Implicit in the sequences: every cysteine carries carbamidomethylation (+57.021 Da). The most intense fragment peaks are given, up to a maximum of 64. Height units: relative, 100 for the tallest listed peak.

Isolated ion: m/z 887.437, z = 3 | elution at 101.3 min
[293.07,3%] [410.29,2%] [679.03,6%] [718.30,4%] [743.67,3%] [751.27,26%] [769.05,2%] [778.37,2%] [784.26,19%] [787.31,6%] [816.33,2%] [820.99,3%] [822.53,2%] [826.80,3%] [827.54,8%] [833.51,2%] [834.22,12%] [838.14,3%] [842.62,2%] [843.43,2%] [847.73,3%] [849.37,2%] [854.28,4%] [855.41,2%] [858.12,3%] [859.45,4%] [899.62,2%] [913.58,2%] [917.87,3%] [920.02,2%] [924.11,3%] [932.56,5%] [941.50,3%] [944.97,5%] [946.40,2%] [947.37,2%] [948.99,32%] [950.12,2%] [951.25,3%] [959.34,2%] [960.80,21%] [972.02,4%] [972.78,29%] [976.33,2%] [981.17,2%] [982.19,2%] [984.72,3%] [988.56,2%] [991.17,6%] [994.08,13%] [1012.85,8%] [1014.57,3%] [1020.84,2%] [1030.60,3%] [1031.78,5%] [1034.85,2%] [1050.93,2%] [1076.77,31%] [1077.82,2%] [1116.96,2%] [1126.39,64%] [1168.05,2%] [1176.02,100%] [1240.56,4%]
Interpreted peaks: y(2)-H2O at 293.07 | y(3) at 410.29 | b(12)^2+ at 679.03 | b(20)^3+ at 751.27 | b(21)^3+ at 784.26 | b(8) at 843.43 | b(16)^2+ at 899.62 | b(19)^2+ at 1076.77 | b(20)^2+ at 1126.39 | b(21)^2+ at 1176.02
Match: DARGSEINWDLVESPKPEQVVEY
Estimated confidence: 0.99
Modifications: none | Theoretical neutral mass: 2659.2766 Da | Explained intensity: 49% | Source protein: Probable UTP--glucose-1-phosphate uridylyltransferase (fyu1, P78811) | Protein's organism: Schizosaccharomyces pombe | Measured neutral mass: 2659.289 Da | Order taken from the database: D1-N8, W9-V12, E13-K16, P17-Q19, E22-Y23

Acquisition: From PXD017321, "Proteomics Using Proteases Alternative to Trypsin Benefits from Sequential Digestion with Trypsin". Sample: Schizosaccharomyces pombe OY26. Fragmentation by CID; spectra measured on LTQ Orbitrap Elite. MS2 resolution: low (0.5 m/z tolerance).